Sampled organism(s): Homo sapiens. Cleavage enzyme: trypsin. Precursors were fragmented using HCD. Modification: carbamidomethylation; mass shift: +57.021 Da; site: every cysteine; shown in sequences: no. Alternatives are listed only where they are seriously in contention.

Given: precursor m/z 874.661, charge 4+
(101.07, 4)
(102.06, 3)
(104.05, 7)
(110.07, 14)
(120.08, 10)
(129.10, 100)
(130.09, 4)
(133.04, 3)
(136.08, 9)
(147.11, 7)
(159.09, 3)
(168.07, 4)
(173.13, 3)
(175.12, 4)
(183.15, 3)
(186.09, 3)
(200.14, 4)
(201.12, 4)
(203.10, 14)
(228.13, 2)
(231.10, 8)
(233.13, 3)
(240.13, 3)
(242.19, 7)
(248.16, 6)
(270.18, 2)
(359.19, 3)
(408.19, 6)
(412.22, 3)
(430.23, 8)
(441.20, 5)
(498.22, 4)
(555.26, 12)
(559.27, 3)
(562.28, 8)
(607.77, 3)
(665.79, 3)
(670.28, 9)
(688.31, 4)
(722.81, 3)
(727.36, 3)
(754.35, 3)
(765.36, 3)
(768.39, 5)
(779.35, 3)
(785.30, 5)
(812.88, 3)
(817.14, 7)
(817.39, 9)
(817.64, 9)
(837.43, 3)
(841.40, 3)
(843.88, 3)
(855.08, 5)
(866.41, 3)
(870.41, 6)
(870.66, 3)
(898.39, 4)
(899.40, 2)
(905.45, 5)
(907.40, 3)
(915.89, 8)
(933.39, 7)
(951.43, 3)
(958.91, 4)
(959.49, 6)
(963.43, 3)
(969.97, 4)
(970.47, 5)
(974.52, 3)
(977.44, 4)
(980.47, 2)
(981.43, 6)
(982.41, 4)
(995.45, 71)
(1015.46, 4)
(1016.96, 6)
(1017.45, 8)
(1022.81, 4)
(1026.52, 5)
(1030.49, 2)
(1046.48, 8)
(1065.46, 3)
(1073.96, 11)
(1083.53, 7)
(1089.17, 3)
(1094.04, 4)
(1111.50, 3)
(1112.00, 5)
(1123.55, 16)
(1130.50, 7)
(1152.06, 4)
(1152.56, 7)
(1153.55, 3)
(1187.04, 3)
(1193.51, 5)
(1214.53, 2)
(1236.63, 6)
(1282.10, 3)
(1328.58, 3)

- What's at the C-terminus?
  Lysine, written K.

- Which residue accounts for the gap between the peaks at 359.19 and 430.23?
  It works out to 71.04, which fits alanine (A) (residue mass 71.04).

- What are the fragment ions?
  147.11: y1 +K | 248.16: y2 +T | 408.19: y3 +C | 555.26: y4 +F | 670.28: y5 +D | 785.30: y6 +D | 898.39: y7 +I | 995.45: y8 +P | 498.22: y8++ | 1123.55: y9 +K | 562.28: y9++ | 1236.63: y10 +L | 905.45: y16++ | 969.97: y17++ +E | 1026.52: y18++ +L | 1083.53: y19++ +N | 1152.06: y20++ +H | 768.39: y20+++ | 1282.10: y22++ +PY | 855.08: y22+++ | 1022.81: y26+++ | 1046.48: y27+++ +A | 1089.17: y28+++ +K | 817.14: y28++++ | 231.10: b2 +TE | 359.19: b3 +K | 430.23: b4 +A | 559.27: b5 +E | 688.31: b6 +E | 933.39: b8 +MN | 1193.51: b10 +PY | 665.79: b11++ +H | 722.81: b12++ +N | 779.35: b13++ +L | 843.88: b14++ +E | 915.89: b16++ +SG | 981.43: b17++ +M | 1073.96: b19++ +AN | 1130.50: b20++ +L | 1187.04: b21++ +L | 129.10: y1-H2O | 130.09: y1-NH3 | 977.44: y8-H2O | 412.22: b4-H2O | 907.40: b16-NH3++ | 1065.46: b19-NH3++ | 203.10: a2 | 870.41: precursor-NH3++++ | 186.09: internal-AN | 200.14: internal-KA | 228.13: internal-NL | 242.19: internal-LK | 441.20: internal-PIDD | 754.35: internal-PYHNLE | 102.06: Imm-E | 104.05: Imm-M | 110.07: Imm-H | 120.08: Imm-F | 133.04: Imm-C(cam) | 136.08: Imm-Y | 817.39: y28++++ M+1 | 817.64: y28++++ M+2 | 870.66: precursor-NH3++++ M+1 | 970.47: y17++ M+1 | 1152.56: y20++ M+1

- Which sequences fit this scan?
  TEKAEEMNPYHNLESGMANLLKPIDDFCTK
Probability: 99%